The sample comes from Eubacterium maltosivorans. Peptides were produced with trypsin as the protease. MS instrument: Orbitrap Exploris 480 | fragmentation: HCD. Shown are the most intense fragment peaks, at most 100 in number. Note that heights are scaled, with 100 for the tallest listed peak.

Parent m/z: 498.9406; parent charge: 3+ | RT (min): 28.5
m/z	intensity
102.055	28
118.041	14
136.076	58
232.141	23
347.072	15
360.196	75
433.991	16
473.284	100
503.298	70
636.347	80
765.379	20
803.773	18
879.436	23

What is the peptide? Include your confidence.
KAVGFINEYLQGR
Reliability: confident, 99%

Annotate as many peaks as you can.
| m/z | ion |
|---|---|
| 102.06 | imm(E) |
| 136.08 | imm(Y) |
| 232.14 | y_2 |
| 360.20 | y_3 |
| 473.28 | y_4 |
| 503.30 | b_5 |
| 636.35 | y_5 |
| 879.44 | y_7 |

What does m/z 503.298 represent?
It is b_5 at m/z 503.298: the first 5 residues (KAVGF), charge 1+.